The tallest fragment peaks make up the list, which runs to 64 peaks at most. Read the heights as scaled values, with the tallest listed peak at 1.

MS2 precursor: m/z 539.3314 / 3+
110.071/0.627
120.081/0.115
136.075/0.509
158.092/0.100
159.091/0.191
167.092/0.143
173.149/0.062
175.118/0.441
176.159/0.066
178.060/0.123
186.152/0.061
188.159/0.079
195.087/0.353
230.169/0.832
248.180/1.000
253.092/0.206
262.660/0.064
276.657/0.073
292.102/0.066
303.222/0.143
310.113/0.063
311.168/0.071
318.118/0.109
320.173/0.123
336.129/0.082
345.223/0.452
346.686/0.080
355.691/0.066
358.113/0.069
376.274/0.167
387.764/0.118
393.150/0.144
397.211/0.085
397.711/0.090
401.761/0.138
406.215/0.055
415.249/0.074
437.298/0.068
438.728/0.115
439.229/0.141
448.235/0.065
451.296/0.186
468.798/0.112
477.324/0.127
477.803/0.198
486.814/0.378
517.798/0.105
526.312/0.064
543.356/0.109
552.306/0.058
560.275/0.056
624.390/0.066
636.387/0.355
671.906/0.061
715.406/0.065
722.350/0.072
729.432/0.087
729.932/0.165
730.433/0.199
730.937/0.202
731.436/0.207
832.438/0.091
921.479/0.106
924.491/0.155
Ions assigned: 158.092 -> y1-17, 175.118 -> y1, 230.169 -> intact tag, 345.223 -> y3, 401.761 -> b4(2+), 451.296 -> b5(2+), 477.803 -> b6-18(2+), 486.814 -> b6(2+), 543.356 -> b7(2+), 636.387 -> b9(2+), 671.906 -> b10(2+), 715.406 -> y7
Putative peptide: [TMT6plex]-SK[TMT6plex]GAVAIADAVR (secure, 99%)
PTMs: a TMT 6/10/11-plex tag on the N-terminus and a TMT 6/10/11-plex tag on K2
Calculated mass: 1614.9823 Da
Precursor error: -6.1 ppm
Explained intensity: 31%
Cleavages seen: 7 of 11
Neutral mass: 1614.972 Da
Stretches of unproven order: S1-A4, A8-D9

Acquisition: The sample was taken from Mus musculus. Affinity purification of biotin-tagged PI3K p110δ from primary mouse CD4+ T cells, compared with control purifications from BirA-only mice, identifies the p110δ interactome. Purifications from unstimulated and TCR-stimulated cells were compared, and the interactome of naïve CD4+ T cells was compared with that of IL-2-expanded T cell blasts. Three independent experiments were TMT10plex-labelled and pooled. Experimental condition: material: CD4+ T cell blasts; extract: streptavidin affinity purification; mixed: p110δ-AviTag vs control pull-down, unstimulated vs TCR-stimulated. The digesting enzyme was trypsin. Recorded with HCD fragmentation (instrument: Q Exactive Plus).